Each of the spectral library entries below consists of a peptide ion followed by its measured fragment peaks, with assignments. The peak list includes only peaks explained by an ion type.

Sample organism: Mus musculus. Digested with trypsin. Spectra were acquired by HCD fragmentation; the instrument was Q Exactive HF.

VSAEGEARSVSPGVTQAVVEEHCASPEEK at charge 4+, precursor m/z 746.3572
129.102 14 y1-18
147.113 24 y1
155.081 12 internal PG
159.113 52 a2
169.097 26 b2-18
187.107 51 b2
201.086 11 internal AE
230.114 16 internal TQ
240.134 36 b3-18
258.144 25 b3
276.155 27 y2
301.151 14 internal TQA
328.187 27 internal VVE
399.223 100 internal AVVE
502.250 35 y4
528.266 40 b11-18^2
589.283 14 y5
629.272 18 y11^2
637.304 33 y18^3
660.318 16 y6
678.809 17 y12^2
714.325 32 y13^2
763.327 24 y7
769.852 13 y14-17^2
828.879 26 y15^2
866.085 17 y25^3
866.416 32 y25^3 M+1
887.424 31 b9
900.388 20 y8
909.100 14 y26^3
909.429 27 y26^3 M+1
932.779 29 y27^3
955.447 24 y18^2
961.789 34 y28^3
986.495 15 b10
1029.436 15 y9
1073.517 27 b11
1158.472 30 y10
1227.597 15 b13
1257.540 37 y11
1356.610 18 y12
1427.656 15 y13
Reliability: confident

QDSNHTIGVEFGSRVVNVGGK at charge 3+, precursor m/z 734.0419
101.071 4 a1
110.071 12 imm(H)
120.080 6 imm(F)
129.102 24 y1-18
130.087 10 y1-17
147.113 20 y1
186.123 4 y2-18
204.134 17 y2
244.092 5 b2
261.155 16 y3
360.223 6 y4
474.267 4 y5
560.317 14 y11^2
565.198 4 b5-17
666.251 5 b6-17
691.351 5 y20^3
702.880 12 y14^2
703.384 13 y14^2 M+1
728.039 47 prec-18^3
728.369 100 prec-17^3
759.426 11 y15^2
779.330 3 b7-17
809.948 16 y16^2
869.471 4 y17-18^2
878.487 8 y17^2
912.440 9 b17-17^2
961.978 5 b18-17^2
979.009 4 y19^2
990.481 5 b19-17^2
1018.990 5 b20-17^2
1027.512 5 b20^2
1404.752 4 y14
Reliability: confident